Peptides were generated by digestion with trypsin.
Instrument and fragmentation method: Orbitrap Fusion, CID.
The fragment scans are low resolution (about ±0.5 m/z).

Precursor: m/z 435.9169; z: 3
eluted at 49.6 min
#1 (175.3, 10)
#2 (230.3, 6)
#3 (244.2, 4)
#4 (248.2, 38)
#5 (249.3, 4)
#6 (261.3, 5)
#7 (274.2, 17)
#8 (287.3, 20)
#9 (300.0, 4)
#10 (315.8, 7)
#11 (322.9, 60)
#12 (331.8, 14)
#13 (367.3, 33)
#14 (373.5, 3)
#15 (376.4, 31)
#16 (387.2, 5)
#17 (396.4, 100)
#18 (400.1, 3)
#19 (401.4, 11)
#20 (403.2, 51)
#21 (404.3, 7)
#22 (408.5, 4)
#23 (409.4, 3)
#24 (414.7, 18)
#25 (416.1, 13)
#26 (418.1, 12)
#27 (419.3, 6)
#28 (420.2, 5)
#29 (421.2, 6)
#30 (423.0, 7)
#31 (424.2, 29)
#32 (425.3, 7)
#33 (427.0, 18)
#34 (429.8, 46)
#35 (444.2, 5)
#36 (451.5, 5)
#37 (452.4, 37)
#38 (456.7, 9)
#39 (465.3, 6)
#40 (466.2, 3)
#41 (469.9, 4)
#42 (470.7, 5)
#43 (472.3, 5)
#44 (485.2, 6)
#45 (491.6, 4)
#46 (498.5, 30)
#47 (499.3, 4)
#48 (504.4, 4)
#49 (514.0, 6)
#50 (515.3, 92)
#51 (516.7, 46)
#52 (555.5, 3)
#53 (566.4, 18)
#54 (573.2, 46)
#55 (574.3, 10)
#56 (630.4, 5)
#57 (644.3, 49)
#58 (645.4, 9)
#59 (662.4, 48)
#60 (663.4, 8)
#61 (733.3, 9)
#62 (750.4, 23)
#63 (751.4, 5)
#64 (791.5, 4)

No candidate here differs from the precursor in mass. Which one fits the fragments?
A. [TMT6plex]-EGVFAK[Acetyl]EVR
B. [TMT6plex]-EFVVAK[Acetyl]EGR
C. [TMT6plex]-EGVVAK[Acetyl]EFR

A - [TMT6plex]-EGVFAK[Acetyl]EVR.

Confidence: near certain, 99%
Assignments: 274.2 -> y2 | 403.2 -> y3 | 573.2 -> y4 | 287.3 -> y4++ | 644.3 -> y5 | 322.9 -> y5++ | 791.5 -> y6 | 396.4 -> y6++ | 416.1 -> b2 | 515.3 -> b3 | 662.4 -> b4 | 331.8 -> b4++ | 733.3 -> b5 | 367.3 -> b5++ | 452.4 -> b6++ | 516.7 -> b7++ | 566.4 -> b8++ | 429.8 -> precursor-H2O+++ | 404.3 -> y3 isotope | 574.3 -> y4 isotope | 645.4 -> y5 isotope | 663.4 -> b4 isotope